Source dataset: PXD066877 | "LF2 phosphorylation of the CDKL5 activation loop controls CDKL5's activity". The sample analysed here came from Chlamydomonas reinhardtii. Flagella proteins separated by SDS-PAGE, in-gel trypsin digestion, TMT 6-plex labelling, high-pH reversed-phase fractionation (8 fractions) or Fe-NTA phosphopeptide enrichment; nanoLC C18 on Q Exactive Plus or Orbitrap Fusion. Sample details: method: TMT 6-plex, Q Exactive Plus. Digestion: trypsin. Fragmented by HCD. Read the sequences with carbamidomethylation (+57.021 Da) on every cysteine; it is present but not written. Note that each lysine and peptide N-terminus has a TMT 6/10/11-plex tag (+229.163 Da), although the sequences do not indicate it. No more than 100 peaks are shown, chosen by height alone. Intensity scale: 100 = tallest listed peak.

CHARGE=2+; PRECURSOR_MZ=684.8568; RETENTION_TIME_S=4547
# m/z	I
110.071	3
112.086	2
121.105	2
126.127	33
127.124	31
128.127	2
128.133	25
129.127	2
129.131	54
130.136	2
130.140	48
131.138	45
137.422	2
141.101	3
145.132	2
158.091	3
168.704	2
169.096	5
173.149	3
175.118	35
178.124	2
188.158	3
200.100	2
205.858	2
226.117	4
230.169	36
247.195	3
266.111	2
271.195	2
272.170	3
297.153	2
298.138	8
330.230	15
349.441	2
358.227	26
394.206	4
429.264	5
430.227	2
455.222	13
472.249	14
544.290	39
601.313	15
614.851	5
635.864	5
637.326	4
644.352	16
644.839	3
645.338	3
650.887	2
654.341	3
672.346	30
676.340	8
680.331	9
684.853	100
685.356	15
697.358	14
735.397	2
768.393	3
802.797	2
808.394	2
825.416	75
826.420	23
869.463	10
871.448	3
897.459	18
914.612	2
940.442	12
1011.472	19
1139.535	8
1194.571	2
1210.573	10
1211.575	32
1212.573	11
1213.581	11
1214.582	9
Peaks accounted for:
y1	175.118
y4	472.249
y7	697.358
y8	768.393
y9	825.416
y10	940.442
y11	1011.472
b1	358.227
b2	429.264
b3	544.290
b4	601.313
b5	672.346
b8	897.459
y1-NH3	158.091
y4-NH3	455.222
y7-NH3	680.331
y9-NH3	808.394
b5-H2O	654.341
a1	330.230
a5	644.352
a8	869.463
prec-NH3²⁺	676.340
prec²⁺	684.853
internal AP-CO	141.101
internal AP	169.096
internal GAP	226.117
internal APGA	297.153
internal PAE	298.138
internal PGAPA	394.206
R-NH3 immonium	112.086
tag ion	230.169
reporter ion	126.127
reporter ion	127.124
reporter ion	128.127
reporter ion	128.133
reporter ion	129.127
reporter ion	129.131
reporter ion	130.136
reporter ion	130.140
reporter ion	131.138
prec²⁺+i	685.356
y9+i	826.420
Top hit: QADGAPGAPAER [near certain, 99%]
PTMs: only the fixed ones
Formula: C54[13C]4H94N17[15N]O20
Theoretical neutral mass: 1367.6996 Da
Precursor error: -0.4 ppm
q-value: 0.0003
Protein: Gbp1p (GBP1, Q39568)
Measured neutral mass: 1367.699 Da
Order not shown by the fragments: P6-A8, P9-E11